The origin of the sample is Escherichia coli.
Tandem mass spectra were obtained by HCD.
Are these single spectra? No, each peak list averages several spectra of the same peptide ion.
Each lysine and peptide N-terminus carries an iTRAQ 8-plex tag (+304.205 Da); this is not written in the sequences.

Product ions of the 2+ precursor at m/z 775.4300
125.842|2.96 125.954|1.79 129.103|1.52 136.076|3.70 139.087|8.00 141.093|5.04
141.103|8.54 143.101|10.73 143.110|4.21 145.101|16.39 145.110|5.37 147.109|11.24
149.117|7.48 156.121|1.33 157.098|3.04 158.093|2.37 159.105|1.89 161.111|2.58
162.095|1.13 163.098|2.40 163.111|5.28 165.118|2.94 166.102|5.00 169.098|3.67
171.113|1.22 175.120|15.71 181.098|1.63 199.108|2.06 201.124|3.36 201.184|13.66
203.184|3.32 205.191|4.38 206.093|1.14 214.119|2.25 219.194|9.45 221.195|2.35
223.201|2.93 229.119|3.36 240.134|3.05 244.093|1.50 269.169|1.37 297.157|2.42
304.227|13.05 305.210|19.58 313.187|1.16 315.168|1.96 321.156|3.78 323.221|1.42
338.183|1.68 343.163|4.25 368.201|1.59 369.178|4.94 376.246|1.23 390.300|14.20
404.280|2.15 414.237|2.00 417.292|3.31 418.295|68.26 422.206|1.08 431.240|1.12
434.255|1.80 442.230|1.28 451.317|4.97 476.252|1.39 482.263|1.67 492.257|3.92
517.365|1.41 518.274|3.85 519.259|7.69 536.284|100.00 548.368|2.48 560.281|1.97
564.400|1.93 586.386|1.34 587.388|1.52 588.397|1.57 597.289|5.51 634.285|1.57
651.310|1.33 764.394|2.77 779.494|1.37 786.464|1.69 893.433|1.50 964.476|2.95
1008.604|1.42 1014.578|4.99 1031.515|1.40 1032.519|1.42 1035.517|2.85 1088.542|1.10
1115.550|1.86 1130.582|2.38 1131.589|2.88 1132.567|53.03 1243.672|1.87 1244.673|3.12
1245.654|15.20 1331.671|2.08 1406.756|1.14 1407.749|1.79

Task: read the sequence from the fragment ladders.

Precursor m/z 775.4300, charge 2+, neutral mass 1548.845 Da.

In the y series, reading runs from the C-terminus and begins at water plus a proton (19.018):
y1 175.120: +156.102 = R
y2 338.183: +163.063 = Y
y4 536.284: +198.101 = a gap (could be P + T, in either order)
y5 651.310: +115.026 = D
y6 764.394: +113.084 = L/I
y7 893.433: +129.039 = E
y8 964.476: +71.043 = A
y9 1035.517: +71.041 = A
y10 1132.567: +97.050 = P
The gap from the last y ion to the whole peptide (MH+) is 417.29, which corresponds to L/I with the terminal +304.21

b series, read from the N-terminus, starting from a proton (1.007):
b1 418.295: +417.288 = L/I with the terminal +304.21
b3 586.386: +168.091 = a gap (could be A + P, in either order)
b5 786.464: +200.078 = a gap (could be A + E, or C + P, in either order)
b7 1014.578: +228.114 = a gap (could be D + L/I, or E + V, in either order)

Together the steps give LPAAELD[gap 198.101]YR, with each open stretch written as its mass. Any L could be I.

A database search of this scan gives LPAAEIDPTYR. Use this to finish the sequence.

198.101: PT, 198.100 by calculation
Calculated mass 1548.845 Da; observed 1548.845 Da.

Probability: 99%
Fragment assignments: 536.284 y4+, 418.295 b1+, 1132.567 y10+, 305.210 tag ion, 175.120 y1+, 390.300 a1+, 141.103 int PA-CO, 519.259 y4-NH3+, 597.289 int PAAEID, 1014.578 b7+, 369.178 int PAAE, 518.274 y4-H2O+, 321.156 y2-NH3+, 136.076 imm Y, 169.098 int PA, 201.124 int ID-CO, 229.119 int ID, 240.134 int PAA, 964.476 y8+, 1035.517 y9+, 764.394 y6+, 158.093 y1-NH3+, 199.108 int PT, 1115.550 y10-NH3+, 786.464 b5+, 338.183 y2+, 482.263 int PAAEI, 181.098 int PT-H2O, 634.285 y5-NH3+, 893.433 y7+, 586.386 b3+, 651.310 y5+, 171.113 int PT-CO, 422.206 y3-NH3+